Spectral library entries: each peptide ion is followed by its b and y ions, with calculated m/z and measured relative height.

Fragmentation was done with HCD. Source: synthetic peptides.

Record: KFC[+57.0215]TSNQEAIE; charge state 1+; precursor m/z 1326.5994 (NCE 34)
261.145 = 70 y_2
276.171 = 140 b_2
436.201 = 410 b_3
537.249 = 340 b_4
624.281 = 380 b_5
738.324 = 709 b_6
866.383 = 659 b_7
995.425 = 809 b_8
1066.462 = 999 b_9
1179.546 = 739 b_10

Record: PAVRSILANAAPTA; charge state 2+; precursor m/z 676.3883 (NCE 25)
169.097 = 10 b_2
191.103 = 40 y_2
288.155 = 999 y_3
359.193 = 70 y_4
461.777 = 100 b_9++
497.296 = 240 b_10++
532.814 = 100 b_11++
581.341 = 30 b_12++
624.383 = 20 b_6
631.864 = 30 b_13++
737.467 = 40 b_7
808.504 = 40 b_8
922.547 = 30 b_9
993.584 = 80 b_10
1064.621 = 779 b_11

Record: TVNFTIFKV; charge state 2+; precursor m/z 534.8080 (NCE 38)
118.086 = 70 y_1
201.123 = 959 b_2
246.181 = 999 y_2
315.166 = 250 b_3
393.250 = 739 y_3
462.235 = 80 b_4
506.334 = 230 y_4
563.282 = 20 b_5
607.381 = 240 y_5
754.450 = 120 y_6
868.493 = 340 y_7

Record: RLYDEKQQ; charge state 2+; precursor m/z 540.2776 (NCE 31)
147.076 = 300 y_1
275.135 = 110 y_2
403.230 = 70 y_3
433.256 = 70 b_3
467.243 = 360 b_7++
532.273 = 340 y_4
548.283 = 639 b_4
677.325 = 549 b_5
805.420 = 999 b_6
933.479 = 270 b_7

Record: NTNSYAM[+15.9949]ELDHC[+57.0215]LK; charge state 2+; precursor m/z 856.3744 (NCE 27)
147.113 = 200 y_1
216.098 = 769 b_2
260.197 = 80 y_2
330.141 = 60 b_3
417.173 = 350 b_4
420.228 = 370 y_3
557.286 = 599 y_4
566.760 = 70 y_9++
648.292 = 50 y_10++
651.273 = 60 b_6
672.313 = 509 y_5
691.808 = 210 y_11++
748.829 = 869 y_12++
785.397 = 430 y_6
799.353 = 410 y_13++
914.440 = 390 y_7
1061.475 = 440 y_8
1132.513 = 999 y_9
1295.576 = 509 y_10
1382.608 = 420 y_11
1496.651 = 210 y_12

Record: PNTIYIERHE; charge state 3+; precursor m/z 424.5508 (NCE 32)
148.060 = 300 y_1
212.103 = 180 b_2
221.114 = 50 y_3++
285.119 = 100 y_2
313.151 = 210 b_3
342.177 = 60 y_5++
423.709 = 190 y_6++
426.235 = 110 b_4
441.220 = 190 y_3
480.251 = 70 y_7++
530.775 = 60 y_8++
570.263 = 659 y_4
587.796 = 60 y_9++
589.298 = 30 b_5
683.347 = 609 y_5
846.410 = 999 y_6
959.495 = 170 y_7

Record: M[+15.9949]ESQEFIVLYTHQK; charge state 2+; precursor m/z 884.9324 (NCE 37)
147.113 = 70 y_1
275.171 = 420 y_2
277.085 = 999 b_2
364.117 = 360 b_3
412.230 = 869 y_3
513.278 = 769 y_4
621.218 = 160 b_5
676.341 = 539 y_5
768.287 = 60 b_6
789.425 = 559 y_6
888.494 = 549 y_7
1001.578 = 310 y_8
1148.646 = 300 y_9
1277.689 = 150 y_10

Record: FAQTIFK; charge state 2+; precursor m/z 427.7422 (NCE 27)
147.113 = 200 y_1
219.113 = 509 b_2
294.181 = 460 y_2
318.689 = 40 y_5++
347.171 = 80 b_3
354.208 = 20 y_6++
407.265 = 140 y_3
448.219 = 40 b_4
508.313 = 360 y_4
561.303 = 20 b_5
636.372 = 889 y_5
707.409 = 999 y_6

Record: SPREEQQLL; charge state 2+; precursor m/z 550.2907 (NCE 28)
132.102 = 100 y_1
245.186 = 190 y_2
300.143 = 10 b_5++
341.193 = 20 b_3
364.172 = 150 b_6++
373.245 = 20 y_3
428.201 = 529 b_7++
470.236 = 30 b_4
484.743 = 180 b_8++
599.278 = 110 b_5
727.337 = 310 b_6
855.396 = 999 b_7
968.480 = 170 b_8

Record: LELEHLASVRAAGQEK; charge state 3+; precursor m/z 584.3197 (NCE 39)
147.113 = 360 y_1
243.134 = 999 b_2
276.155 = 110 y_2
356.218 = 90 b_3
368.205 = 10 b_6++
461.235 = 90 y_4
473.259 = 70 y_9++
496.774 = 40 b_9++
508.778 = 240 y_10++
532.273 = 50 y_5
565.320 = 320 y_11++
574.825 = 20 b_10++
603.310 = 90 y_6
622.320 = 110 b_5
633.849 = 410 y_12++
645.862 = 10 b_12++
674.373 = 40 b_13++
698.371 = 120 y_13++
735.404 = 40 b_6
738.402 = 40 b_14++
754.913 = 110 y_14++
759.411 = 60 y_7
806.441 = 20 b_7
819.434 = 50 y_15++
858.479 = 60 y_8
893.473 = 10 b_8
945.511 = 240 y_9
992.541 = 40 b_9
1016.548 = 679 y_10
1129.632 = 390 y_11
1266.691 = 50 y_12

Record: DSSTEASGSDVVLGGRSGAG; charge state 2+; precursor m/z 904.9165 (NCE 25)
203.066 = 30 b_2
290.098 = 10 b_3
291.130 = 50 y_4
391.146 = 30 b_4
447.231 = 70 y_5
504.252 = 180 y_6
520.189 = 110 b_5
561.274 = 999 y_7
591.226 = 180 b_6
674.358 = 769 y_8
678.258 = 100 b_7
735.279 = 30 b_8
760.371 = 60 y_17++
773.426 = 490 y_9
803.371 = 20 b_17++
803.887 = 70 y_18++
822.311 = 50 b_9
831.882 = 20 b_18++
867.400 = 90 b_19++
872.495 = 140 y_10
937.338 = 90 b_10
987.522 = 150 y_11
1036.406 = 120 b_11
1074.554 = 160 y_12
1131.575 = 410 y_13
1135.475 = 130 b_12
1218.607 = 470 y_14
1248.559 = 90 b_13
1289.644 = 250 y_15
1418.687 = 60 y_16

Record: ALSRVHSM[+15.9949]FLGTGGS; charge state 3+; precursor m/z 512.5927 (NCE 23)
106.050 = 470 y_1
163.071 = 270 y_2
185.128 = 20 b_2
220.093 = 60 y_3
321.140 = 30 y_4
332.698 = 20 b_6++
376.214 = 20 b_7++
378.162 = 10 y_5
449.732 = 30 b_8++
523.266 = 160 b_9++
527.330 = 10 b_5
579.808 = 240 b_10++
608.319 = 300 b_11++
658.843 = 340 b_12++
664.389 = 50 b_6
687.353 = 529 b_13++
715.864 = 999 b_14++

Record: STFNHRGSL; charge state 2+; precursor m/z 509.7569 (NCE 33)
110.071 = 190 immonium H
132.102 = 40 y_1
189.087 = 350 b_2
285.161 = 60 y_5++
342.183 = 210 y_6++
400.694 = 80 b_7++
415.717 = 460 y_7++
432.257 = 230 y_4
444.210 = 140 b_8++
466.241 = 370 y_8++
569.315 = 619 y_5
683.358 = 999 y_6
830.427 = 969 y_7

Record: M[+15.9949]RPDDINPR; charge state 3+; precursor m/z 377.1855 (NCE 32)
136.589 = 60 y_2++
175.119 = 589 y_1
201.102 = 20 b_3++
258.615 = 10 b_4++
272.172 = 999 y_2
304.144 = 70 b_2
316.129 = 30 b_5++
386.215 = 779 y_3
413.706 = 10 y_7++
491.757 = 20 y_8++
499.299 = 130 y_4
516.224 = 100 b_4
614.326 = 60 y_5
631.250 = 979 b_5
729.353 = 40 y_6
744.334 = 60 b_6